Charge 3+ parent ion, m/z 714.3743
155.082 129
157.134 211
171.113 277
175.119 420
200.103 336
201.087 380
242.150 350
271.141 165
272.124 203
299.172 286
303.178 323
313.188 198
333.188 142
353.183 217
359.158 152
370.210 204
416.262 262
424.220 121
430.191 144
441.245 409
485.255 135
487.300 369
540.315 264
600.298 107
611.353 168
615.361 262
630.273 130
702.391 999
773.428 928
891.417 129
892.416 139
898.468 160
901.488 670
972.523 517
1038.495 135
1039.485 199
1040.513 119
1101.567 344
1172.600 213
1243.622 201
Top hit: VAQAAVASAEAAEAQASQALQR, good, 90%
Modifications: none
Theoretical neutral mass: 2140.0873 Da
Matched intensity: 83%
Bond coverage: 18 of 21
Species: Paracoccus denitrificans
Neutral mass: 2140.101 Da
Fragment annotation: [(175.119, "y1"), (303.178, "y2"), (416.262, "y3"), (487.300, "y4"), (615.361, "y5"), (702.391, "y6"), (773.428, "y7"), (901.488, "y8"), (972.523, "y9"), (1101.567, "y10"), (1172.600, "y11"), (171.113, "b2"), (299.172, "b3"), (370.210, "b4"), (441.245, "b5"), (540.315, "b6"), (611.353, "b7"), (898.468, "b10"), (353.183, "b4-NH3"), (424.220, "b5-NH3"), (200.103, "int AQ"), (201.087, "int AE"), (242.150, "int LQ"), (271.141, "int AQA"), (272.124, "int AEA"), (313.188, "int QAL"), (359.158, "int ASAE")]

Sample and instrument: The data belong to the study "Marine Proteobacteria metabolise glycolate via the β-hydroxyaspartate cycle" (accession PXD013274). The origin of the sample is Paracoccus denitrificans PD1222. Conditions of this sample: strain: PD1222; material: cells; time: mid-exponential phase; extract: SDS lysate, tryptic peptides (SP3). The proteins underwent trypsin digestion. Note that the instrument was Q Exactive.